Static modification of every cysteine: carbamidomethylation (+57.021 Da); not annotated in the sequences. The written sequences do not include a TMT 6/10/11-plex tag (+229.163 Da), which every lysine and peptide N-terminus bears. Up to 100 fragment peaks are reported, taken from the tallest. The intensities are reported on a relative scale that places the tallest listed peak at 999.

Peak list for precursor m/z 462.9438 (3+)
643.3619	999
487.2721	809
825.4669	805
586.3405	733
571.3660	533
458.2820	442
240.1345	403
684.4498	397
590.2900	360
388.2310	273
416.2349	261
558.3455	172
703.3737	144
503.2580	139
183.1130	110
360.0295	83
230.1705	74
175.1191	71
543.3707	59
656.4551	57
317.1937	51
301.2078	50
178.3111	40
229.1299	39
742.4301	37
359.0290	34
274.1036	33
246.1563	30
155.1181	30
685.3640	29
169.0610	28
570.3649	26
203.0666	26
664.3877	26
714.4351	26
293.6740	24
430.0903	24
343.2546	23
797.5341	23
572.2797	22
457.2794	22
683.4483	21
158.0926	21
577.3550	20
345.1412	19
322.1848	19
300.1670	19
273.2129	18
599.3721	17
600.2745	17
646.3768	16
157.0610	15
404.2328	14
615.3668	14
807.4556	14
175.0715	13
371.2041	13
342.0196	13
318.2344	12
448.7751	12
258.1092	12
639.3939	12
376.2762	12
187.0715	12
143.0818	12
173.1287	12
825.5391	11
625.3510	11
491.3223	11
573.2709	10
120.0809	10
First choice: LDLLLSDAAAR, probability 99%
Mods: only the fixed ones
Theoretical neutral mass: 1385.8081 Da
Error: +1.0 ppm
Explained intensity: 36%
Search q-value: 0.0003
Protein: Adenylosuccinate synthetase, chloroplastic (PURA, Q96529)
Protein positions: 227-237
Peak annotations: 158.0926 (y1-NH3), 175.1191 (y1), 229.1299 (y2-NH3), 230.1705 (tag ion), 246.1563 (y2), 258.1092 (internal DAA), 274.1036 (internal SDA), 300.1670 (y3-NH3), 317.1937 (y3), 343.2546 (b1), 345.1412 (internal SDAA), 371.2041 (y4-NH3), 388.2310 (y4), 458.2820 (b2), 503.2580 (y5), 543.3707 (a3), 571.3660 (b3), 572.2797 (y6-H2O), 590.2900 (y6), 656.4551 (a4), 684.4498 (b4), 685.3640 (y7-H2O), 703.3737 (y7), 797.5341 (b5)

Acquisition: Source organism: Arabidopsis thaliana. Sample conditions: strain: Col-4; material: seedlings; genotype: wild type; medium: half-strength Murashige and Skoog, 1% sucrose, agar; fraction: 5. Proteins were subjected to digestion with trypsin. Measured on Orbitrap Fusion Lumos (HCD).